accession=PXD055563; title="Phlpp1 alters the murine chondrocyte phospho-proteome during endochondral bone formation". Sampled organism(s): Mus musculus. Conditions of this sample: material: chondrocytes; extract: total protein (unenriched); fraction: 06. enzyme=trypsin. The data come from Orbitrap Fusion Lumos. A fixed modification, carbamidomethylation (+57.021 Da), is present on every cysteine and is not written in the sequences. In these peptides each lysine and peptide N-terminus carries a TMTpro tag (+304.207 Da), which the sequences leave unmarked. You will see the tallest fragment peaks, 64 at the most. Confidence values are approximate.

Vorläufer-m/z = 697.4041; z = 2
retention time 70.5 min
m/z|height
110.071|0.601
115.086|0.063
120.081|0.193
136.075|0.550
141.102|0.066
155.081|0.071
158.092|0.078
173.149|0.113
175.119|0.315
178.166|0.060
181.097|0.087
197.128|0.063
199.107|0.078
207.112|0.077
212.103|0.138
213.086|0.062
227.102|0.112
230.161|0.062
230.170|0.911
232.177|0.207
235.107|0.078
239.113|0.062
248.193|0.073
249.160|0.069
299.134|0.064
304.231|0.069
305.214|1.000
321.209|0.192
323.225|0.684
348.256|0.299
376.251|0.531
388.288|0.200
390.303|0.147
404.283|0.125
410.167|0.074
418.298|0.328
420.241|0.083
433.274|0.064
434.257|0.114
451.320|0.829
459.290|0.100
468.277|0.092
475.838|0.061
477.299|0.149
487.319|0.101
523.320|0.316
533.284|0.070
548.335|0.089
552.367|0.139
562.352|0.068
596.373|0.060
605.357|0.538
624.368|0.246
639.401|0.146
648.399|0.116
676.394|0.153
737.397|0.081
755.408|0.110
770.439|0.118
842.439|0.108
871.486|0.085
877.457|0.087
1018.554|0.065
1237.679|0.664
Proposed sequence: AFTMSTK
Confidence: 0.99
Modifications: only the fixed ones; Calculated mass: 1392.7932 Da; Error: +0.3 ppm; Intensity explained: 34%; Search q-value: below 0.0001; From protein: NPC intracellular cholesterol transporter 1 (Npc1, O35604); Protein positions: 1173-1179; Order not fixed by the main ion series: none
Annotated peaks:
y1 +K	451.320
y2 +T	552.367
y3 +S	639.401
y4 +M	770.439
y5 +T	871.486
y6 +F	1018.554
b1 +A	376.251
b2 +F	523.320
b3 +T	624.368
b4 +M	755.408
b5 +S	842.439
b4-H2O	737.397
a1	348.256
a3	596.373
imm(F)	120.081
cleaved tag	305.214